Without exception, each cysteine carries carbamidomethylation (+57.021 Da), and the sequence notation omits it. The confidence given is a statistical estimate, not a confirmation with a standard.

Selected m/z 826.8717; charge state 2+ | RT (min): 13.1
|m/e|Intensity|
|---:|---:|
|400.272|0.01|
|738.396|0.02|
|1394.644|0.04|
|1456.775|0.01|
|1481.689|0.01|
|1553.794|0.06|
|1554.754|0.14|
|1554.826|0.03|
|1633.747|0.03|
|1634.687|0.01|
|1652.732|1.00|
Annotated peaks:
p 1652.732
Match: RRS[Phospho]PSPTPT[Phospho]PGPSR, very low, 10%; or RRS[Phospho]PS[Phospho]PTPTPGPSR, very low, 10%; or RRSPS[Phospho]PTPT[Phospho]PGPSR, very low, 10%; or RRS[Phospho]PSPT[Phospho]PTPGPSR, very low, 5%
The fragments leave the site open.
Measured neutral mass: 1651.729 Da

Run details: Source organism: Homo sapiens. The sample: strain: HEK293T; material: cell lysate; extract: TiO2 phosphopeptide enrichment. Digest: trypsin.